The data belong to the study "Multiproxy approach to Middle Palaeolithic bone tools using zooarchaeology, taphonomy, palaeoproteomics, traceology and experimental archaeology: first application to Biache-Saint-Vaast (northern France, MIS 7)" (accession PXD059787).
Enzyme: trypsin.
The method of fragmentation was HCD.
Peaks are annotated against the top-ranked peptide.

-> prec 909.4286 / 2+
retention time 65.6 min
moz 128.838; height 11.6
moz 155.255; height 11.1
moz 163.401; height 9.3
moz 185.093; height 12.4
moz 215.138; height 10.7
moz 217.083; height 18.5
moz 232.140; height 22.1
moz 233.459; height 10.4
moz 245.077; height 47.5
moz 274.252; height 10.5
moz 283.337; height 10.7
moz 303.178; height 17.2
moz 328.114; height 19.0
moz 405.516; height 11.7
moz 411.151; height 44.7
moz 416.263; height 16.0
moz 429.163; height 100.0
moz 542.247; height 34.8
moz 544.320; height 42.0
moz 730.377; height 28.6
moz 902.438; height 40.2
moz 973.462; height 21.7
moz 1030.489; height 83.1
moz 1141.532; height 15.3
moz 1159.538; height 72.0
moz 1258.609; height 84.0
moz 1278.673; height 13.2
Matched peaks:
m/z 429.163: b4-18
m/z 1258.609: y13
m/z 1030.489: y11
m/z 1159.538: y12
m/z 245.077: b2
m/z 544.320: y5
m/z 902.438: y9
m/z 542.247: b5-18
m/z 730.377: y7
m/z 232.140: y2
m/z 973.462: b10
m/z 328.114: b3-18
m/z 217.083: a2
m/z 303.178: y3
m/z 416.263: y4
m/z 1141.532: y12-18
m/z 215.138: int. TI
Assignment: DETTIVEGAGDADQIAGR [0.99]
Mods: none
Theoretical neutral mass: 1816.8439 Da
Explained intensity: 82%
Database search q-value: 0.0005
Neutral mass: 1816.843 Da
Residues the ladder does not order: D1-E2, T3-I5, G8-A9, A12-D13, G17-R18